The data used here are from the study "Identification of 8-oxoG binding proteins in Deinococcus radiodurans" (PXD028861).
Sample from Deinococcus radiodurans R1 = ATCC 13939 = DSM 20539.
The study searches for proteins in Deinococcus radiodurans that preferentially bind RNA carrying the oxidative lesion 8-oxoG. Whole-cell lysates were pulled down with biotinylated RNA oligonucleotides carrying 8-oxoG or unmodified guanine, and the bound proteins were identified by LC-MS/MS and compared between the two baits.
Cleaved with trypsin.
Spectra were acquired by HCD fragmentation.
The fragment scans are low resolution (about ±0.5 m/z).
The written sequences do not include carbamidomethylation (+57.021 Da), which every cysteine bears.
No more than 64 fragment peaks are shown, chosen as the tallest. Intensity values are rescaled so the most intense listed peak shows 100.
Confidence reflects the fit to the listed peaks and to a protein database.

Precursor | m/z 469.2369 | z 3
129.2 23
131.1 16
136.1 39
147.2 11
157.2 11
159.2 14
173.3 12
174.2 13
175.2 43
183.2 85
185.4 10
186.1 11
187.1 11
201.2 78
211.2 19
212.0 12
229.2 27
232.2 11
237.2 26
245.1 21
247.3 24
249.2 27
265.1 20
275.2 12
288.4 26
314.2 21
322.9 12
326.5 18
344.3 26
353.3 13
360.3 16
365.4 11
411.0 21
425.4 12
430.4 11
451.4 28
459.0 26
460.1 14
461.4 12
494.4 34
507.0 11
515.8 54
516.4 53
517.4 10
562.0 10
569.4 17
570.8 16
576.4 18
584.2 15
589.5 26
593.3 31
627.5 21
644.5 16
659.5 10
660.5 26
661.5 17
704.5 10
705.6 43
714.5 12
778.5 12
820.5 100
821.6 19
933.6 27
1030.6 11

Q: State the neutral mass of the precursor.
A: 1404.689 Da, where the mass equals 3 times (m/z − 1.00728).

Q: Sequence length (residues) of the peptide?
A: Its length is 12 residues.

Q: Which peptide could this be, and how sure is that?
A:
  EVFPIDESEKGR: confident

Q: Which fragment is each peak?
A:
y1+: 175.2
y2+: 232.2
y3+: 360.3
y5+: 576.4
y6+: 705.6
y6++: 353.3
y7+: 820.5
y7++: 411.0
y8+: 933.6
y9+: 1030.6
y9++: 515.8
y10++: 589.5
b2+: 229.2
y1-H2O+: 157.2
b2-H2O+: 211.2
a2+: 201.2
y6-H2O++ or y9+++: 344.3
y7+ isotope: 821.6

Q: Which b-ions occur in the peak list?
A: b2.

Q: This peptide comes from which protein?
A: DNA-directed RNA polymerase subunit beta (rpoB, Q9RVV9), residues 57 to 68.